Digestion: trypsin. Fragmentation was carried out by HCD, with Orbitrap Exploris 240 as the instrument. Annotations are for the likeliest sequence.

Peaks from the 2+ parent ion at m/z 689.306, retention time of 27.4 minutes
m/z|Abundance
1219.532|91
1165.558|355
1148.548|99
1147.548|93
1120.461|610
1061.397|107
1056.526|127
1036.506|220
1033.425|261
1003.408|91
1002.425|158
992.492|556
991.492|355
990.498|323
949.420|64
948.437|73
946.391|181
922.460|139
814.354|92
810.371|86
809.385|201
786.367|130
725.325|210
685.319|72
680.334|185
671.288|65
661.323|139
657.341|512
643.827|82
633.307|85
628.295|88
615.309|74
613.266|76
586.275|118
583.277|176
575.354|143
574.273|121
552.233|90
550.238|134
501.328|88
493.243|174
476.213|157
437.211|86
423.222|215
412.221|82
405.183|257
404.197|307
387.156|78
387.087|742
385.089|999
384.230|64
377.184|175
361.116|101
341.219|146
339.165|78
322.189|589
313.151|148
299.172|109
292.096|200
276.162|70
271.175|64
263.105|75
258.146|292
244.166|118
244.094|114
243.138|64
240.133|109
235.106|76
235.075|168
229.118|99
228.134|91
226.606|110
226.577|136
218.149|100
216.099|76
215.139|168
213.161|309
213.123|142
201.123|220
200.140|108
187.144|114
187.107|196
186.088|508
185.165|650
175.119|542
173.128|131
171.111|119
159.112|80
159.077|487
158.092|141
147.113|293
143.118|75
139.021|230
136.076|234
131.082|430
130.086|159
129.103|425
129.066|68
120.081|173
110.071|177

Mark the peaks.
147.113 y1 | 423.222 y3 | 786.367 y6 | 946.391 y7 | 1033.425 y8 | 1120.461 y9 | 1219.532 y10 | 159.077 b2 | 258.146 b3 | 129.103 y1-H2O | 130.086 y1-NH3 | 240.133 b3-H2O | 131.082 a2 | 120.081 F immonium | 136.076 Y immonium

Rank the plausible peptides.
SAVSSC[Carbamidomethyl]EAYFEK (prob. 99%)
Probable second peptide in the scan: LVENLEKDDFR (2+), giving 175.119 y1 | 213.161 b2 | 322.189 y2 | 680.334 y5 | 809.385 y6 | 922.460 y7 | 1036.506 y8 | 1056.526 b9